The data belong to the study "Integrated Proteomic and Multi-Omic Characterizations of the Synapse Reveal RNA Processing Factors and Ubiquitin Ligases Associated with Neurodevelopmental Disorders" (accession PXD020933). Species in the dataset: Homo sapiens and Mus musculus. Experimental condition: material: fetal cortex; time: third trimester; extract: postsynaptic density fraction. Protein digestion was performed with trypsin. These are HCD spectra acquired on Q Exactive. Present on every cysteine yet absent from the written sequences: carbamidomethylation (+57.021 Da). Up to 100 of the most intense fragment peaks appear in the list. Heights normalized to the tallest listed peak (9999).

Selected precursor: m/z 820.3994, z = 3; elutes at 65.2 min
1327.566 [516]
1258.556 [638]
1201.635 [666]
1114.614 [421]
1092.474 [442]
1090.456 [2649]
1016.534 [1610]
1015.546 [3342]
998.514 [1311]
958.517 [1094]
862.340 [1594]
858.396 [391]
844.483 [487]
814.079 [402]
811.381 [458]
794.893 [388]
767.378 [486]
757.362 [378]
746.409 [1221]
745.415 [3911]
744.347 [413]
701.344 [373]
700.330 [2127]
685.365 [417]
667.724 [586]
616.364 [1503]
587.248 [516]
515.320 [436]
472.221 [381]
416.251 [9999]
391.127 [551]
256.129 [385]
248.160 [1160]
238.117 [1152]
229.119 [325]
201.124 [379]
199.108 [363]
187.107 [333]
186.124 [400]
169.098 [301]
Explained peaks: y2 = 248.160; y4 = 416.251; y5 = 515.320; y6 = 616.364; y7 = 745.415; y8 = 844.483; y9 = 958.517; y10 = 1015.546; y11 = 1114.614; y12 = 1201.635; y14++ = 685.365; b2 = 229.119; b5 = 587.248; b6 = 700.330; b7 = 757.362; b10 = 1090.456; b12 = 1258.556; y10-NH3 = 998.514; b13-H2O = 1327.566; a2 = 201.124; internal PA = 169.098; internal SV = 187.107; internal PT = 199.108; internal PAS-H2O = 238.117; internal PAS = 256.129; internal GM(ox)AD = 391.127; internal PTCL = 472.221
Top candidate: LDPTCLGM(ox)ADPASVGNVETVPATK
Confidence: almost certain, 99%
Mods: oxidation on M8
Formula: C103H171N27O38S2
Share of listed intensity explained: 80%
Bond coverage: 15 of 23
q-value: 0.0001
From protein: G protein-regulated inducer of neurite outgrowth 1 (GPRIN1, Q7Z2K8)
Species: Homo sapiens
Measured neutral mass: 2458.176 Da